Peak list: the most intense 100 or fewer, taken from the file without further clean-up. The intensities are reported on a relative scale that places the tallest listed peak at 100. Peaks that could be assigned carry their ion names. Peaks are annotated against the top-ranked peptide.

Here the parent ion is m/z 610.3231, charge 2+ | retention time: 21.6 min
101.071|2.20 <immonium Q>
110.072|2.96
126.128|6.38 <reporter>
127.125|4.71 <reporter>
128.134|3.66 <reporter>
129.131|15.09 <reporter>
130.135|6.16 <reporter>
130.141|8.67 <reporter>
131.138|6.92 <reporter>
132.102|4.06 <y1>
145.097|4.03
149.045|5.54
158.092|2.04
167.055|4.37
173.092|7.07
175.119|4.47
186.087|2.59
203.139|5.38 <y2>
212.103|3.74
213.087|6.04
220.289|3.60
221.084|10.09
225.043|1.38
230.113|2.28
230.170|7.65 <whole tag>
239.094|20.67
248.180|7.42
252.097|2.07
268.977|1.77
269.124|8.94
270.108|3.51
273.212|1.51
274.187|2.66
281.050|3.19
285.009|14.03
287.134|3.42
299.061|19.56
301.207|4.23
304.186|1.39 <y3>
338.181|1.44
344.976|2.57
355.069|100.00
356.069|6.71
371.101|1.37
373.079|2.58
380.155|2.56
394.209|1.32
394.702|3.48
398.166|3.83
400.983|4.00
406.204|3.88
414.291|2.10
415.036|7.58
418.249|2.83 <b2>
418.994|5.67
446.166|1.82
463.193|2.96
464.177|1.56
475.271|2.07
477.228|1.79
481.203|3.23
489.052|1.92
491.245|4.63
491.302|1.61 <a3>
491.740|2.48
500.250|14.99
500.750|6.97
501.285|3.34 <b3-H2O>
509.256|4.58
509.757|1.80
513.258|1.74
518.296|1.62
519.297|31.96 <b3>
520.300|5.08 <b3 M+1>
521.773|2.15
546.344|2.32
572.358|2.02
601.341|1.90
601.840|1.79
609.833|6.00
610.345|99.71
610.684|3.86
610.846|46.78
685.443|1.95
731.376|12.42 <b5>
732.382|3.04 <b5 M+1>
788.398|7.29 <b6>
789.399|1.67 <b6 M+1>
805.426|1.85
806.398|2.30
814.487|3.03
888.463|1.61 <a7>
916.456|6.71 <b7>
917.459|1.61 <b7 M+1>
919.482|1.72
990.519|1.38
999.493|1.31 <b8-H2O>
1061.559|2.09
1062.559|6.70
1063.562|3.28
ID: [TMT6plex]-STTPDGQTAL
Posterior probability: 99%
Next best: none
Elemental formula: C48[13C]4H87N12[15N]O20; Calculated mass: 1218.6295 Da; Mass error: +1.8 ppm; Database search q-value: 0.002; Protein match: Peptidyl-prolyl cis-trans isomerase (DQK91_18360, A0A6P1ZF70); Protein's organism: Oceanidesulfovibrio marinus; Neutral mass: 1218.632 Da; Order not fixed by the main ion series: S1-T2, P4-D5

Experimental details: Source species: Oceanidesulfovibrio marinus. Sample details: run type: fraction series; strain: CS1; material: cells. Enzymatic digestion was performed using trypsin. Mass spectrometer: Q Exactive Plus. Fragmentation method: HCD.